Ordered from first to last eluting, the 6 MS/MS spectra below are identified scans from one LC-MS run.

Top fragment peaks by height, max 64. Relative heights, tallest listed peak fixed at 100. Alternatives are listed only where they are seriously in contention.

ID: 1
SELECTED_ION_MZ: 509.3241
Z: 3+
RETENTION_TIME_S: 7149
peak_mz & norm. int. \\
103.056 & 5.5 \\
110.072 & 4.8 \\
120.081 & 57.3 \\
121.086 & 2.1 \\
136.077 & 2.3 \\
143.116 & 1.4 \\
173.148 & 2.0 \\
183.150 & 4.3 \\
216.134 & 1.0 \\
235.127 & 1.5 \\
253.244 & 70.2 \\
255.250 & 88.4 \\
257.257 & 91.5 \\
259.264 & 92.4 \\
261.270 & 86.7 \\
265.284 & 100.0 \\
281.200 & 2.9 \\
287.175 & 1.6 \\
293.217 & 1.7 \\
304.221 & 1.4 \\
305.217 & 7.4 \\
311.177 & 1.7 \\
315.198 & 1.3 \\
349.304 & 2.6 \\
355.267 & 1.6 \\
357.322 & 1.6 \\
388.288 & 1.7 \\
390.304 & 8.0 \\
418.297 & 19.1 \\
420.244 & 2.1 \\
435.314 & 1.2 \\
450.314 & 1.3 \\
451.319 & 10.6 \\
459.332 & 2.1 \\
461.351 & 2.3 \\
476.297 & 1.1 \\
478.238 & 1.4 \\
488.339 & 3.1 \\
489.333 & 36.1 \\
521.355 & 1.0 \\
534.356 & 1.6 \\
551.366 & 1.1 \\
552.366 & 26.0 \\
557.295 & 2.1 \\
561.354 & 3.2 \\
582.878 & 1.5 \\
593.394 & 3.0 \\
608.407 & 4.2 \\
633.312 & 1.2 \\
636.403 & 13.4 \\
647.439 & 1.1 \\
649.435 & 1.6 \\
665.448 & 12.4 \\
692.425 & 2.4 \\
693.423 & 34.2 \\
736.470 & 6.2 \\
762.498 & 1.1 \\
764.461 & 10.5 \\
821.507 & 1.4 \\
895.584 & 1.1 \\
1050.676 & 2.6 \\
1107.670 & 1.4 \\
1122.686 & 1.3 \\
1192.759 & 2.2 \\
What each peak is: 120.081 is Imm-F, 121.086 is Imm-F M+1, 390.304 is a1, 418.297 is b1, 451.319 is y1, 489.333 is b2, 534.356 is y2-H2O, 552.366 is y2, 608.407 is a3, 636.403 is b3, 647.439 is y3-H2O, 665.448 is y3, 693.423 is b4, 736.470 is a5, 762.498 is y4, 764.461 is b5
Candidate sequences:
1. (+304.21)-IAFGAPLTK(+304.21) [99%]

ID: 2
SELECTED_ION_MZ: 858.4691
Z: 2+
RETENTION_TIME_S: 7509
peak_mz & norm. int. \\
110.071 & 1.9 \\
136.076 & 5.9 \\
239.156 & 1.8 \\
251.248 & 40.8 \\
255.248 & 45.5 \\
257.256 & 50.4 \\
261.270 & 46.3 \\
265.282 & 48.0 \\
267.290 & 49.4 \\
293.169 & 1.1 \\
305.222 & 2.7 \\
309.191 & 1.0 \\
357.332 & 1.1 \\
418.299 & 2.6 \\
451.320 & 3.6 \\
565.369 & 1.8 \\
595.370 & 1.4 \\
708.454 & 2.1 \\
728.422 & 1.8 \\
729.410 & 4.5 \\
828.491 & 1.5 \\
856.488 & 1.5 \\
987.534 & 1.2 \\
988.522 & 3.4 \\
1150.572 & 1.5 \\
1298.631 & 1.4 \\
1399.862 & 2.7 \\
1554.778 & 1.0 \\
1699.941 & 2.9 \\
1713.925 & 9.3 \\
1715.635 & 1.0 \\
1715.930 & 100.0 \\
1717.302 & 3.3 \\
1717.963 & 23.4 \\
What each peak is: 136.076 is Imm-Y, 418.299 is b1, 451.320 is y1, 565.369 is b2, 728.422 is b3, 729.410 is y3, 828.491 is a4, 856.488 is b4, 987.534 is b5, 988.522 is y5, 1150.572 is b6, 1298.631 is y7, 1715.930 is prec
Candidate sequences:
1. (+304.21)-LFYQMYDK(+304.21) [90%]

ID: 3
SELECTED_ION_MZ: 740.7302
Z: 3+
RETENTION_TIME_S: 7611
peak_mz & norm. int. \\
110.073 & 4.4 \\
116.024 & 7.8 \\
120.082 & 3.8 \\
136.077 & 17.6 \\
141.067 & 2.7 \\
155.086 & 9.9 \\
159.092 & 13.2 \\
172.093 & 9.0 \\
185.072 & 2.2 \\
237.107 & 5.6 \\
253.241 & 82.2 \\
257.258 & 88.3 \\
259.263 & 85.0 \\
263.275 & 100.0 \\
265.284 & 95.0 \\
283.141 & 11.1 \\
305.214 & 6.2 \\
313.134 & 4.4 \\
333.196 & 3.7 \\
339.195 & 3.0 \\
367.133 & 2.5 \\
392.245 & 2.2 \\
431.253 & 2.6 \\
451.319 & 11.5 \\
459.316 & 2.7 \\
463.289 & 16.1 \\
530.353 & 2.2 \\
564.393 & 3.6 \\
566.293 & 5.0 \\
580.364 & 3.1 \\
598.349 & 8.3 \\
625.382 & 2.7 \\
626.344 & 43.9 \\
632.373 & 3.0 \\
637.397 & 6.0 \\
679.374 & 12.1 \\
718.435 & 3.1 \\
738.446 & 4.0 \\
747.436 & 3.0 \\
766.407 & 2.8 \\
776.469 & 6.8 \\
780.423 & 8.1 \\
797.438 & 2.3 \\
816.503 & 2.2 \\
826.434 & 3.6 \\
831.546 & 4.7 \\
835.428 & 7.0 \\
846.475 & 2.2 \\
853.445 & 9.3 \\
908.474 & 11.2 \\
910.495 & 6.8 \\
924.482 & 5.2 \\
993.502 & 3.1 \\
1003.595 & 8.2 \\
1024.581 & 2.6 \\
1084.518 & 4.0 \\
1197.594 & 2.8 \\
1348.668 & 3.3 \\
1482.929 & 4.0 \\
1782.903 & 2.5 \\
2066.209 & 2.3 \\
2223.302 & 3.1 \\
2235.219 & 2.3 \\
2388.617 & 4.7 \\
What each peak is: 159.092 is Imm-W, 305.214 is cleaved tag, 451.319 is y1, 566.293 is b2, 637.397 is y2, 679.374 is b3, 738.446 is y3, 766.407 is b4, 835.428 is b5-H2O, 853.445 is b5, 910.495 is y5, 924.482 is b6, 1084.518 is b7, 1197.594 is b8
Candidate sequences:
1. (+304.21)-C(+57.02)TLSSAC(+57.02)LIGDTWK(+304.21) [90%]

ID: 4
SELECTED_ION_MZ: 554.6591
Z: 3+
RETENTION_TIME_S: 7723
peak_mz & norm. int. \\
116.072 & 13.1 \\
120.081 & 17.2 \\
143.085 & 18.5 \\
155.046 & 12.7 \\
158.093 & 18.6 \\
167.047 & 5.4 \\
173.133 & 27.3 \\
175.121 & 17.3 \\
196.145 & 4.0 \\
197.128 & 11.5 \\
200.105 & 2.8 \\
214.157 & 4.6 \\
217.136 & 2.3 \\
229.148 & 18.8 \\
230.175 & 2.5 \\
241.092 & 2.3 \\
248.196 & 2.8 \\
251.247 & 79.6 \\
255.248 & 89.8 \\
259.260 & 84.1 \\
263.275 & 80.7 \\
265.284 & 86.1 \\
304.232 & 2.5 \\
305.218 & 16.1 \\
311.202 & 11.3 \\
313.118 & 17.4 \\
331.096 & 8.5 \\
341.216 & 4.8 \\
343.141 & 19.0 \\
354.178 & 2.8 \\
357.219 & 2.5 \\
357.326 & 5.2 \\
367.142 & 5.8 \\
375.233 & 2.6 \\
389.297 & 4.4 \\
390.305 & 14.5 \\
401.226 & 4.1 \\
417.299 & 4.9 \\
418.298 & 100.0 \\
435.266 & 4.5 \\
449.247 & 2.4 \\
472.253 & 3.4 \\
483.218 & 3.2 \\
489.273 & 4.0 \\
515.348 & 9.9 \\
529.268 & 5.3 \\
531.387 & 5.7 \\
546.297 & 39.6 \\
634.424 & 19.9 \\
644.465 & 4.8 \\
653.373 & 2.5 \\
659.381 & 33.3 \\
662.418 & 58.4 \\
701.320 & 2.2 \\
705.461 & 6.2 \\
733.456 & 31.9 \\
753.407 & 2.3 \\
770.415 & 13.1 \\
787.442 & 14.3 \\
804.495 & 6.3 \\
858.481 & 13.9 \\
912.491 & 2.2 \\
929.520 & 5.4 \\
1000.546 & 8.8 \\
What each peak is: 120.081 is Imm-F, 158.093 is y1-NH3, 175.121 is y1, 357.219 is y3-H2O, 375.233 is y3, 390.305 is a1, 418.298 is b1, 472.253 is y4-NH3, 489.273 is y4, 515.348 is b2, 529.268 is y5-NH3, 546.297 is y5, 634.424 is a3, 659.381 is y6, 662.418 is b3, 705.461 is a4, 733.456 is b4, 770.415 is y7-NH3, 787.442 is y7, 804.495 is b5, 858.481 is y8, 912.491 is y9-NH3, 929.520 is y9, 1000.546 is y10
Candidate sequences:
1. (+304.21)-LPFAAAQIGNSIR [99%]

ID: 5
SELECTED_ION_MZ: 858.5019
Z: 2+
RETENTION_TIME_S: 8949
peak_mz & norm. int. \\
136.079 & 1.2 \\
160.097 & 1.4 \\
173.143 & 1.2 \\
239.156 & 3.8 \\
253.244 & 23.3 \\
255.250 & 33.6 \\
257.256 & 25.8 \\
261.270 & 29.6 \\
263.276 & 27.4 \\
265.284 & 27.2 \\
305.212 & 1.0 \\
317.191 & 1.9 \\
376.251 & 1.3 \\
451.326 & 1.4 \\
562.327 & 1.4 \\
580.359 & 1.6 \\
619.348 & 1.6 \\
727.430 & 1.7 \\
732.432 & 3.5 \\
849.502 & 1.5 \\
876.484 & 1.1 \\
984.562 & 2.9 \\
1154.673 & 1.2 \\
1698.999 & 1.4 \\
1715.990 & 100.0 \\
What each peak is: 305.212 is cleaved tag, 376.251 is b1, 562.327 is b2, 580.359 is y2, 619.348 is b3, 727.430 is y3, 732.432 is b4, 876.484 is b6, 984.562 is y6, 1154.673 is y8, 1715.990 is prec
Candidate sequences:
1. (+304.21)-AWGIGSLFEK(+304.21) [90%]

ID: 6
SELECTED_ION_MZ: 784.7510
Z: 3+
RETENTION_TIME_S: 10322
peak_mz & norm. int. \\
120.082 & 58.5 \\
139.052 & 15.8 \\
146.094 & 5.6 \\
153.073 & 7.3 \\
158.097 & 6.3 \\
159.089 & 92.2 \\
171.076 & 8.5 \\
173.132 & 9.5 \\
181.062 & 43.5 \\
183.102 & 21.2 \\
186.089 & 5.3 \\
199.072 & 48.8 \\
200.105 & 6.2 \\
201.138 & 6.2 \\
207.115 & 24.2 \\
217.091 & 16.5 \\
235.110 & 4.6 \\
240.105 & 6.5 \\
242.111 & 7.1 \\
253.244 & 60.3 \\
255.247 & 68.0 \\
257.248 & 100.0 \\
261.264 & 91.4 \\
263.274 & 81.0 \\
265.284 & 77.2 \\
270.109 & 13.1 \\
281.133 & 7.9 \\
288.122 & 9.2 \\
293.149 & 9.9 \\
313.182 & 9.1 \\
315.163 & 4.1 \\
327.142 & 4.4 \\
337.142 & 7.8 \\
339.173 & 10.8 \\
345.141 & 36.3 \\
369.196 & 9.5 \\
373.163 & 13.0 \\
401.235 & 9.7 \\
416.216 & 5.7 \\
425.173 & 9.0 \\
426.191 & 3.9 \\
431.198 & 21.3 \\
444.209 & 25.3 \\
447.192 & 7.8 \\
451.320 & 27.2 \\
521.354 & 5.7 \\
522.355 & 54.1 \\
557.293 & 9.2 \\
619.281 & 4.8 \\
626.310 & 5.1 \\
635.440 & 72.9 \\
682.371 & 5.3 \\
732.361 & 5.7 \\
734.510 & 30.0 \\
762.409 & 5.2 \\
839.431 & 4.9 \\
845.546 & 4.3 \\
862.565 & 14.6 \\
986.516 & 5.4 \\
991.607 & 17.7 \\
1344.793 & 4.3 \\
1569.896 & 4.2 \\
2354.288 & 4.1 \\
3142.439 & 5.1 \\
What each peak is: 120.082 is Imm-F, 159.089 is Imm-W, 199.072 is b2-H2O, 270.109 is b3-H2O, 288.122 is b3, 345.141 is b4, 416.216 is a5, 444.209 is b5, 451.320 is y1, 522.355 is y2, 557.293 is b6, 626.310 is b7-H2O, 635.440 is y3, 734.510 is y4, 845.546 is y5-NH3, 862.565 is y5, 991.607 is y6
Candidate sequences:
1. (+42.01)-SSAGVLSFAQQGWEQVLAK(+304.21) [99%]

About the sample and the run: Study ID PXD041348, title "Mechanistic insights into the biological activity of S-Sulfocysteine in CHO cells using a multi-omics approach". The sample was sourced from Cricetulus griseus. Conditions of this sample: run type: fraction series; strain: CHO-K1 GS; material: cells; extract: tryptic peptides, high pH reversed-phase fraction; fraction: fraction 4. Digestion enzyme: trypsin. Analysis was carried out on timsTOF Pro.